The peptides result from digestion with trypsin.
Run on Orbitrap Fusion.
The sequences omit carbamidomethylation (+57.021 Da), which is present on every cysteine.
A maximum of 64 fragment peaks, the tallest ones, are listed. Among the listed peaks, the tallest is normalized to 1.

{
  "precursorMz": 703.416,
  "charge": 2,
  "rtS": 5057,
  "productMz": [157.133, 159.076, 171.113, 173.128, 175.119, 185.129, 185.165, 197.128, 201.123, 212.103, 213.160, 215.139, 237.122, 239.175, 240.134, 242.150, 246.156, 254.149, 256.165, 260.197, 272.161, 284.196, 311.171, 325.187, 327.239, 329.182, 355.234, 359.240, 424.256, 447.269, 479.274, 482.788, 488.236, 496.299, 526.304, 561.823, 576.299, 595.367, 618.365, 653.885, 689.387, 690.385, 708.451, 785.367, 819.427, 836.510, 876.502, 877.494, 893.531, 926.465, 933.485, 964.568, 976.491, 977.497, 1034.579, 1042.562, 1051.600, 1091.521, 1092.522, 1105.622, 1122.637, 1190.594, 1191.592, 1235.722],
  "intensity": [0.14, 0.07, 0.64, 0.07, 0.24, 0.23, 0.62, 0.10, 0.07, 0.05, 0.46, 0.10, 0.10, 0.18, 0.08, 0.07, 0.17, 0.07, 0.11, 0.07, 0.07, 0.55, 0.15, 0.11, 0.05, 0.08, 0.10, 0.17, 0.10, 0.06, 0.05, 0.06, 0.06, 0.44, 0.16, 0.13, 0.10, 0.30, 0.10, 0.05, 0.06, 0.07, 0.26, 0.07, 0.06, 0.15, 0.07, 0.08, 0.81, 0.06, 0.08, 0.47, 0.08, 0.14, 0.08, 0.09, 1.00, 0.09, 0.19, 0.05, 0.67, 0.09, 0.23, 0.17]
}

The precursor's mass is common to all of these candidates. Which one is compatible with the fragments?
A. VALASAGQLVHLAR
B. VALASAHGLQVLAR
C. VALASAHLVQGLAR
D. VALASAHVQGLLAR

Best fit: A
Match counts for b and y ions: 21 for A, 17 for B, 17 for C and 18 for D.

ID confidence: high, 99%
Peak identities:
- 1051.600: y10
- 893.531: y8
- 1122.637: y11
- 171.113: b2
- 284.196: b3
- 964.568: y9
- 496.299: y4
- 595.367: y5
- 708.451: y6
- 175.119: y1
- 185.129: int AL
- 246.156: y2
- 359.240: y3
- 1235.722: y12
- 526.304: y10^2+
- 836.510: y7
- 157.133: int AL-CO
- 561.823: y11^2+
- 256.165: int ALA
- 618.365: y12^2+
- 355.234: b4
- 424.256: b5-H2O
- 1034.579: y10-NH3
- 159.076: int AS
- 242.150: int QL
- 272.161: int LAS
- 254.149: int LAS-H2O
- 876.502: y8-NH3
- 447.269: y8^2+
- 482.788: y9^2+
- 327.239: a4
- 479.274: y4-NH3
- 653.885: y13^2+
Probably mixed in: IVVDGTELSNDLK, charge 2, m/z 701.87; its peaks: b2 213.160, y2 260.197, y5 576.299, y6 689.387, y9 976.491, y10 1091.521, y11 1190.594